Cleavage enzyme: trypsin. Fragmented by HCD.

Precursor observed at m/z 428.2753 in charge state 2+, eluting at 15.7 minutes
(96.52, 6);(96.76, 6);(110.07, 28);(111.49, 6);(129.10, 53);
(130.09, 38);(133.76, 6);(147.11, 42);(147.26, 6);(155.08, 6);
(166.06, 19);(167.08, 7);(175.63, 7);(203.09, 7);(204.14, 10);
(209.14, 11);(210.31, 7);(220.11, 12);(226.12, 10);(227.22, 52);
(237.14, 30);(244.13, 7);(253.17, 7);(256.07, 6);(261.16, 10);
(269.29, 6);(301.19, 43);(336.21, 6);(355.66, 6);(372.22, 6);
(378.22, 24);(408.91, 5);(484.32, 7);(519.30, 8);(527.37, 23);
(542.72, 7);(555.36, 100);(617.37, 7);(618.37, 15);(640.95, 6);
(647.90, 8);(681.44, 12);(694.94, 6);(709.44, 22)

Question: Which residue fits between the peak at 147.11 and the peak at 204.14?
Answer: The spacing of 57.03 matches glycine (G), whose residue mass is 57.02.

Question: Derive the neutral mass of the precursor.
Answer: 854.536 Da [(m/z − 1.00728) × 2].

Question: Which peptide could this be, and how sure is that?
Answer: {"IRTIAPGK": "fairly high"}

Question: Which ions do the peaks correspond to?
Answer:
y1-H2O	129.10
y1-NH3	130.09
y1	147.11
y2	204.14
internal APG	226.12
b2-NH3	253.17
y3	301.19
y4	372.22
b4	484.32
a5	527.37
b5	555.36
a7	681.44
b7	709.44

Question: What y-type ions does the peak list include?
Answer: y1, y2, y3 and y4.